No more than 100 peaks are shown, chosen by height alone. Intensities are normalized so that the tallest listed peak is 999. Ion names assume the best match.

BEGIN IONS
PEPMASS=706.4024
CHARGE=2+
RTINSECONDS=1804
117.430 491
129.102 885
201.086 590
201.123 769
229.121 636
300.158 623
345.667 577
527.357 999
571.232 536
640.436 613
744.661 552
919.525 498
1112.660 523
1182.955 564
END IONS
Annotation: 527.357 = y(5), 1112.660 = y(11), 229.121 = b(2), 300.158 = b(3), 129.102 = y(1)-H2O, 201.123 = a(2)
Interpretation: VEAACNALLPVAIK, good
Modifications: none | Chemical formula: C63H110N16O18S | Error: -0.2 ppm | Share of listed intensity explained: 50% | Bond coverage: 3 of 13 | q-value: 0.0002 | Protein: Uroporphyrinogen decarboxylase (CPZ25_002775, A0A4P9C6Q8) | Precursor neutral mass: 1410.790 Da | Order taken from the database: V1-E2, A4-L9, P10-K14

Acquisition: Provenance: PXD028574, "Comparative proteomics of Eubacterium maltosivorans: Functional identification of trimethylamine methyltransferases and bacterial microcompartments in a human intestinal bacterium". Biological source: Eubacterium maltosivorans. Protein cleavage by trypsin. Fragmentation by HCD; spectra measured on Orbitrap Exploris 480.